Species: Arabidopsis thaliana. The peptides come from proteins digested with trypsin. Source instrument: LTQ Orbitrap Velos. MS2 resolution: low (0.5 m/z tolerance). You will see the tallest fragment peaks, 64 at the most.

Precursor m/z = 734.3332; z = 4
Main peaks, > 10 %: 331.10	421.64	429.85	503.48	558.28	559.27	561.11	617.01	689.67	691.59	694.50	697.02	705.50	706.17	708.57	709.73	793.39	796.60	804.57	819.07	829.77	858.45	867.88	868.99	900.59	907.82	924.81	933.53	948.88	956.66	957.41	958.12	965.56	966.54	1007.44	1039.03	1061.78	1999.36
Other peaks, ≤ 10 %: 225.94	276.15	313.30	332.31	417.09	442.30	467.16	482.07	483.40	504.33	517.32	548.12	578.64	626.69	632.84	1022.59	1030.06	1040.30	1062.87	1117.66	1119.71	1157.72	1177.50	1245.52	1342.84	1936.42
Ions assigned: 331.10 y3 +PSK, 558.28 y5 +VQ, 858.45 y8 +KGD, 429.85 y8²⁺, 503.48 y9²⁺ +F, 561.11 y10²⁺ +D, 819.07 y14²⁺, 867.88 y15²⁺ +P, 578.64 y15³⁺, 948.88 y16²⁺ +Y, 1061.78 y18²⁺ +PQ, 796.60 y20³⁺ +HK, 548.12 b5, 907.82 b15²⁺, 965.56 b16²⁺ +D, 1039.03 b17²⁺ +F, 793.39 b20³⁺ +KGD, 313.30 y3-H2O, 442.30 y4-NH3, 417.09 b4-NH3, 956.66 b16-H2O²⁺, 1030.06 b17-H2O²⁺, 559.27 y5+i
Best match: N(deam)GNM(ox)NHKPQYPHSYEDFKGDVQPSK
Assignment confidence: medium, 70%
Also possible: NGN(deam)M(ox)NHKPQYPHSYEDFKGDVQPSK (very low, 15%); NGNM(ox)N(deam)HKPQYPHSYEDFKGDVQPSK (very low, 10%)